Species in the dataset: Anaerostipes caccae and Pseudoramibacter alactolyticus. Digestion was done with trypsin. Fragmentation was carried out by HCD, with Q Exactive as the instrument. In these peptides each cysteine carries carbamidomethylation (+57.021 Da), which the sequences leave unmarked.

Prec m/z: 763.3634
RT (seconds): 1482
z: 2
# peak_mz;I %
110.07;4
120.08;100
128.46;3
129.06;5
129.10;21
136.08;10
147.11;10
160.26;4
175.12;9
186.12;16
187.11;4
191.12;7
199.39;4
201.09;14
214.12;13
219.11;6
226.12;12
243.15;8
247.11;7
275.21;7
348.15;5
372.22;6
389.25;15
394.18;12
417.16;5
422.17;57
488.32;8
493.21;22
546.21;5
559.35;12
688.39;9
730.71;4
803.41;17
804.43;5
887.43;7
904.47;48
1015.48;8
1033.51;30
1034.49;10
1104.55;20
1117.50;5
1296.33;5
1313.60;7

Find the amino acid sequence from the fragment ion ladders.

The neutral mass is 1524.712 Da for the 2+ precursor at m/z 763.3634.

y series, read from the C-terminus, starting from water plus a proton (19.018):
y1 147.11: +128.09 = K
y2 275.21: +128.10 = K
y3 389.25: +114.04 = N
y4 488.32: +99.07 = V
y5 559.35: +71.03 = A
y6 688.39: +129.04 = E
y7 803.41: +115.02 = D
y8 904.47: +101.06 = T
y9 1033.51: +129.04 = E
y10 1104.55: +71.04 = A
How far from the last y ion to MH+? 421.17 = an unassigned stretch

b fragments, read from the N-terminus, starting with one proton (1.007):
b ion 422.17: +421.16 = an unassigned stretch
b ion 493.21: +71.04 = A

Putting the steps together: <gap 421.16>AETDEAVNKK. This is not a full sequence.

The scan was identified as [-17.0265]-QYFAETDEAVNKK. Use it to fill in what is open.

421.16 Da is [-17.0265]-QYF, whose residues add up to 421.164.
Whole peptide: calculated 1524.710 Da, measured 1524.712.

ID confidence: 0.99
Matched peaks: 120.08 = F immonium | 129.10 = y1-H2O | 136.08 = Y immonium | 147.11 = y1 | 186.12 = internal VN-CO | 191.12 = internal FA-CO | 201.09 = internal AE | 214.12 = internal VN | 219.11 = internal FA | 243.15 = internal NK | 247.11 = a2 | 275.21 = y2 | 348.15 = internal FAE | 372.22 = y3-NH3 | 389.25 = y3 | 394.18 = a3 | 417.16 = internal AETD | 422.17 = b3 | 488.32 = y4 | 493.21 = b4 | 559.35 = y5 | 688.39 = y6 | 803.41 = y7 | 904.47 = y8 | 1033.51 = y9 | 1104.55 = y10